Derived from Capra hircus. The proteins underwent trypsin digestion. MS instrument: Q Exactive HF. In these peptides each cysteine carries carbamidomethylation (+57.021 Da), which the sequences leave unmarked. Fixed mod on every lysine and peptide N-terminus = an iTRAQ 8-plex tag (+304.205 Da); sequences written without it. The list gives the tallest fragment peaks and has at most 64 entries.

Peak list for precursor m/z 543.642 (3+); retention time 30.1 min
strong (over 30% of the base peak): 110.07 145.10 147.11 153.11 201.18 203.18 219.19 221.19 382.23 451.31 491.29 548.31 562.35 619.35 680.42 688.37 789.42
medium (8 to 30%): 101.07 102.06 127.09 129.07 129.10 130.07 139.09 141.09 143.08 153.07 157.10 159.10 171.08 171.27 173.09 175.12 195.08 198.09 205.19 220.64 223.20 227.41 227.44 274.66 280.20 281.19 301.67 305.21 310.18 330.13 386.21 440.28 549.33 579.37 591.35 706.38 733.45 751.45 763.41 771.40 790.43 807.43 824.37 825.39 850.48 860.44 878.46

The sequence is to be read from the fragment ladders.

From precursor m/z 543.642 and charge 3+, the neutral mass comes to 1627.904 Da.

y ions read from the C-terminal end; the starting point is water plus a proton (19.018):
y1 451.31: +432.29 = K(+304.21)
y2 579.37: +128.06 = Q
y3 680.42: +101.05 = T
y4 751.45: +71.03 = A
Step from the final y ion to the whole peptide (MH+): 877.46 = an unassigned stretch

The b series is read from the N-terminus and starts from a proton (1.007):
b1 491.29: +490.28 = W with the terminal +304.21
b2 548.31: +57.02 = G
b3 619.35: +71.04 = A
b4 706.38: +87.03 = S
b5 807.43: +101.05 = T
b6 878.46: +71.03 = A

The assignment is WGASTAATQK, and calculation gives its mass as 1627.914 Da.

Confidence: 99%
Ions assigned: y(1) 451.31; y(2) 579.37; y(3) 680.42; y(4) 751.45; b(1) 491.29; b(2) 548.31; b(3) 619.35; b(4) 706.38; b(5) 807.43; b(6) 878.46; y(2)-NH3 562.35; y(4)-H2O 733.45; b(4)-H2O 688.37; b(5)-H2O 789.42; b(6)-H2O 860.44; a(3) 591.35; imm Q 101.07; tag ion 305.21